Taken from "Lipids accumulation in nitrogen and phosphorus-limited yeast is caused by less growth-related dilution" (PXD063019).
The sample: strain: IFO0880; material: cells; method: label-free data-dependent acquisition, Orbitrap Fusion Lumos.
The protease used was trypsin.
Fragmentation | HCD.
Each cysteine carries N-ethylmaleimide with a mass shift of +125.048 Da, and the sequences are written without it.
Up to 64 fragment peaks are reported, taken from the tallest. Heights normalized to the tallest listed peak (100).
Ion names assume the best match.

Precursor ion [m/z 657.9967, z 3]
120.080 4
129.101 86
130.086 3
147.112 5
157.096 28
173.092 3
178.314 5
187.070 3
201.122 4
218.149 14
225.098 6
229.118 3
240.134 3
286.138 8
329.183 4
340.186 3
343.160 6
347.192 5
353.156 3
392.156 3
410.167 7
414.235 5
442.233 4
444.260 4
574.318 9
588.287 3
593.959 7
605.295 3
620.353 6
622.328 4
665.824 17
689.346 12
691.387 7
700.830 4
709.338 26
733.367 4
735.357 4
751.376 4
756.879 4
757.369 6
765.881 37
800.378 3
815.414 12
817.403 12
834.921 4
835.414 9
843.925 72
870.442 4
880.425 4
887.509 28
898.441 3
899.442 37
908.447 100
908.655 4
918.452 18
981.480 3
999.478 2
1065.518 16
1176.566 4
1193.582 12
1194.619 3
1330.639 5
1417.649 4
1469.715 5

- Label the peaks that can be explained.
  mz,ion
147.112,y1
218.149,y2
347.192,y3
574.318,y5
689.346,y6
817.403,y7
918.452,y8
1065.518,y9
1193.582,y10
1330.639,y11
665.824,y11²⁺
709.338,y12²⁺
765.881,y13²⁺
815.414,y14²⁺
843.925,y15²⁺
908.447,y16²⁺
157.096,b2
286.138,b3
343.160,b4
442.233,b5
130.086,y1-NH3
201.122,y2-NH3
329.183,y3-H2O
800.378,y7-NH3
588.287,y10-H2O²⁺
700.830,y12-NH3²⁺
756.879,y13-H2O²⁺
757.369,y13-NH3²⁺
834.921,y15-H2O²⁺
835.414,y15-NH3²⁺
899.442,y16-H2O²⁺
129.101,a2
414.235,a5
187.070,internal EG
225.098,internal SH
229.118,internal VE
353.156,internal SHQ
120.080,imm F

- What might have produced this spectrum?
  GVEGVLSHQFTQN[Deamidated]NLEAK (fairly confident)

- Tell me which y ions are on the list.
  y1, y2, y3, y5, y6, y7, y8, y9, y10, y11, y12, y13, y14, y15 and y16.

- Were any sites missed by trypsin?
  The peptide contains none.